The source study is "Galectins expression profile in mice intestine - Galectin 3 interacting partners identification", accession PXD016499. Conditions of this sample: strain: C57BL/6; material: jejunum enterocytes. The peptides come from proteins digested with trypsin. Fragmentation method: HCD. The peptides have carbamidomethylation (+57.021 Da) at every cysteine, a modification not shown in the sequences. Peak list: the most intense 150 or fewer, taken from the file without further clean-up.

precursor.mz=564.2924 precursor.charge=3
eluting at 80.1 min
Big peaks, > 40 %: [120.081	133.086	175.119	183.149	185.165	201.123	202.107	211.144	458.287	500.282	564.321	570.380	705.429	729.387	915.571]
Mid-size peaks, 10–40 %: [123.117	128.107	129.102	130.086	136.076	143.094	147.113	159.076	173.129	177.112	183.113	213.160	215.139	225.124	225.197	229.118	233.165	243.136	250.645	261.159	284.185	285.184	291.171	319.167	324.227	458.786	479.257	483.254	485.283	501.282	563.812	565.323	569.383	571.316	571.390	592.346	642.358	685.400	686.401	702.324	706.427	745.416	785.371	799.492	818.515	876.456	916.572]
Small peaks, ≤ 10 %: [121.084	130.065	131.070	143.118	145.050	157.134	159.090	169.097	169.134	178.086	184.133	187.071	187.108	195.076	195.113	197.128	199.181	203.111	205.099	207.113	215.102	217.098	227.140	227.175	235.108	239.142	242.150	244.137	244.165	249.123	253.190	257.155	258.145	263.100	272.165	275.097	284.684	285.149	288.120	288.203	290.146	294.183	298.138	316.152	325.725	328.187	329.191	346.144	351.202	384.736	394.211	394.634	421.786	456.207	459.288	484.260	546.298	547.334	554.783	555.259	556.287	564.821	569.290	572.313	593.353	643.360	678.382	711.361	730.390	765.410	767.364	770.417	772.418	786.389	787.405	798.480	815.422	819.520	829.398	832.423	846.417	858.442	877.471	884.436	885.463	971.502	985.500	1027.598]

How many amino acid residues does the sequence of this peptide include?
It contains 16 residues.

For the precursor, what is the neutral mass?
Evaluating 3 × (m/z − 1.00728) gives 1689.855 Da.

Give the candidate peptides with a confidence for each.
IDSVTGEIFSAAPLDR
Posterior probability: 99%
Close rivals: none

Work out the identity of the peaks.
imm F 120.081
y4 500.282
y1 175.119
y7 729.387
a2 201.123
y6 642.358
y8 876.456
b2 229.118
y4++ 250.645
y5 571.316
y4 13C 501.282
y4-NH3 483.254
b7 702.324
y7 13C 730.390
y6 13C 643.360
b3 316.152
int. VTG 258.145
imm F 13C 121.084
b3-H2O 298.138
int. TGE 288.120
y8-H2O 858.442
y4-NH3 13C 484.260
y2 290.146
Probably mixed in: VIPLIIQGFK [z=2] - y1 147.113, b2 213.160, y2 294.183, y3 351.202, y4 479.257, y5 592.346, y6 705.429, y7 818.515, y8 915.571